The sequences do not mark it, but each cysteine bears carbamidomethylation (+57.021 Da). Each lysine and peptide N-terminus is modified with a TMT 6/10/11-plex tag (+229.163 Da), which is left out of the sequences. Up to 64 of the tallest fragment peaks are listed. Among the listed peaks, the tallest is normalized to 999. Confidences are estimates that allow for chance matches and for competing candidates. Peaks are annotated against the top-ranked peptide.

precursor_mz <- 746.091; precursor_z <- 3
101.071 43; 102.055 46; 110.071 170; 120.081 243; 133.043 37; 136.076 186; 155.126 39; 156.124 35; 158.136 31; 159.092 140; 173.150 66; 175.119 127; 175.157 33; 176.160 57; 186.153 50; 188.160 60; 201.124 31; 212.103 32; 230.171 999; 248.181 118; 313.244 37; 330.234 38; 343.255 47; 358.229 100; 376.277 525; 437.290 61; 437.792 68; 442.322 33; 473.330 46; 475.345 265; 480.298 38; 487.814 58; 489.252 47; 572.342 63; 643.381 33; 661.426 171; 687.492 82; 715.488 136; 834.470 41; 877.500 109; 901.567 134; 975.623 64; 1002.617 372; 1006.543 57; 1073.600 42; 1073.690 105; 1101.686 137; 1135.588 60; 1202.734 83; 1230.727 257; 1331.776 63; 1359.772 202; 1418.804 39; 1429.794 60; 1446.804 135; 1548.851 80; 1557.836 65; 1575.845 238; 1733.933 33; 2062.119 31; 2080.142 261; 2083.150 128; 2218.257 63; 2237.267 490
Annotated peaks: {"y1 +K": 376.277, "y2 +V": 475.345, "y3 +W": 661.426, "y5 +SE": 877.500, "y6 +E": 1006.543, "y7 +E": 1135.588, "b1 +Q": 358.229, "b2 +K": 715.488, "b3 +W": 901.567, "b4 +T": 1002.617, "b5 +V": 1101.686, "b6 +E": 1230.727, "b7 +E": 1359.772, "b8 +S": 1446.804, "b9 +E": 1575.845, "b9-H2O": 1557.836, "a1": 330.234, "a2": 687.492, "a5": 1073.690, "a6": 1202.734, "a7": 1331.776, "a8": 1418.804, "internal TV": 201.124, "immonium Q": 101.071, "immonium E": 102.055, "immonium W": 159.092, "tag ion": 230.171}
Interpretation: QKWTVEESEWVK, probability 0.99
Chemical formula: C95[13C]12H165N20[15N]3O28
Cleavages seen: 11 of 11
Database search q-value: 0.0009
Measured neutral mass: 2235.251 Da
Residues the ladder does not order: none

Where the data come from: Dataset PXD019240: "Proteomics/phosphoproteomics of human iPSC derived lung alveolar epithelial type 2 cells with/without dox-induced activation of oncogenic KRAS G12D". Species: Homo sapiens. Recorded for this sample: strain: iPSC line with NKX2-1 GFP and SFTPC tdTomato reporters; material: iPSC-derived alveolar epithelial type 2 cells; genotype: doxycycline-inducible KRAS G12D in AAVS1; extract: whole proteome; tmt mix: doxycycline vs vehicle. Digestion: trypsin. Data acquired on Q Exactive HF-X. Multiply charged fragments may be listed at their singly charged m/z, since the data were charge-deconvoluted.